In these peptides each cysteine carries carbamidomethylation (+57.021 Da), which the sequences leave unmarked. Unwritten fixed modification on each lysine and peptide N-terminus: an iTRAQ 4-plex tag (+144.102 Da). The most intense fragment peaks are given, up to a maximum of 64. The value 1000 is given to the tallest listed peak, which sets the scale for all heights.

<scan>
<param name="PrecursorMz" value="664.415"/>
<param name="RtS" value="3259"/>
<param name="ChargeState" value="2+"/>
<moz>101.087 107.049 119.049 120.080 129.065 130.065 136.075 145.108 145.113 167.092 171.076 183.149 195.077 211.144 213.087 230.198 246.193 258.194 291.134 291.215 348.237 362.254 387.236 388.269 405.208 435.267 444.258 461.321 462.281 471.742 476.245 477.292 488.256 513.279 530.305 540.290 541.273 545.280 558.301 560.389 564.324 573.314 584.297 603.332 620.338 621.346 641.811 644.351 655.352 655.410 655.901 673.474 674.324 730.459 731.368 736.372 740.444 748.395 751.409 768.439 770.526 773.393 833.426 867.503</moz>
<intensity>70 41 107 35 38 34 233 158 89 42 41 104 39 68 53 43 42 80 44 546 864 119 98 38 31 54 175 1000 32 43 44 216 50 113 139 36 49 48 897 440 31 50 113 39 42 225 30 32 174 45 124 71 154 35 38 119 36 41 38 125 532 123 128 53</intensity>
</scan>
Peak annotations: 291.215 is y1 +K; 348.237 is y2 +G; 461.321 is y3 +L; 560.389 is y4 +V; 673.474 is y5 +I; 770.526 is y6 +P; 258.194 is b1 +L; 387.236 is b2 +E; 444.258 is b3 +G; 558.301 is b4 +N; 655.352 is b5 +P; 768.439 is b6 +I; 867.503 is b7 +V; 540.290 is b4-H2O; 541.273 is b4-NH3; 751.409 is b6-NH3; 230.198 is a1; 530.305 is a4; 740.444 is a6; 655.410 is prec-H2O(2+); 655.901 is prec-NH3(2+); 183.149 is internal-PI-CO; 211.144 is internal-PI; 145.108 is intact tag
Putative peptide: LEGNPIVLGK
Conf.: 99%
PTMs: only the fixed ones; Chemical formula: C55[13C]6H106N14[15N]2O16; Theoretical neutral mass: 1326.8115 Da; Share of listed intensity explained: 67%; Bond coverage: 9 of 9; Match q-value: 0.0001; Protein match: Mimecan (OGN, P20774); Location: 272-281; Taxon: Homo sapiens

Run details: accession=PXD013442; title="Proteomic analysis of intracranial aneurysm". The biological source of the sample is Homo sapiens. Conditions of this sample: material: brain vessel tissue; groups in itraq mix: control and three intracranial aneurysm subgroups (pooled). The enzyme used for digestion was trypsin. MS2 spectra: HCD, acquired on LTQ Orbitrap.